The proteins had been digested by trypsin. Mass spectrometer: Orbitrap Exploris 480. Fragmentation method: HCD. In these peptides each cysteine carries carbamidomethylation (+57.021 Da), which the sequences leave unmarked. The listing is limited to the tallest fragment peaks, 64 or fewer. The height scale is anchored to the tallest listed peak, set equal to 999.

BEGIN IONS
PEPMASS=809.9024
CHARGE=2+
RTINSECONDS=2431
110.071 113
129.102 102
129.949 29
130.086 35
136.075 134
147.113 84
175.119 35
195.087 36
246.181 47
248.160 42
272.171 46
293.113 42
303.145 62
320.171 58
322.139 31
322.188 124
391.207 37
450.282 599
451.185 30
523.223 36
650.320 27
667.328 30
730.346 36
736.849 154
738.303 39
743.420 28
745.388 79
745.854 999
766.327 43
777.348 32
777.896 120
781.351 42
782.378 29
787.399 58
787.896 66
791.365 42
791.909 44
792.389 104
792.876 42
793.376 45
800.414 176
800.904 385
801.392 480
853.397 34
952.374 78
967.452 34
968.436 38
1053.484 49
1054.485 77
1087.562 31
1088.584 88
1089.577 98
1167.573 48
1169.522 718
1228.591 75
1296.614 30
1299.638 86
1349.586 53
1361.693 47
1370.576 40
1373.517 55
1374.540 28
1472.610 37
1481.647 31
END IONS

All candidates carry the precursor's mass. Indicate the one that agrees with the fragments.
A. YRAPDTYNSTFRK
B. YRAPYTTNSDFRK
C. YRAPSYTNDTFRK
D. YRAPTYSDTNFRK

B. The number of matched b and y ions is 9 for A, 11 for B, 9 for C and 9 for D.

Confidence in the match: 0.99
Peak annotations: {"129.102": "y1-H2O", "130.086": "y1-NH3", "136.075": "imm Y", "147.113": "y1", "303.145": "b2-NH3", "320.171": "b2", "391.207": "b3", "450.282": "y3", "650.320": "y11²⁺", "736.849": "b12²⁺", "800.904": "p-H2O²⁺", "801.392": "p-NH3²⁺", "967.452": "b8", "1054.485": "b9", "1169.522": "b10", "1228.591": "y10", "1299.638": "y11"}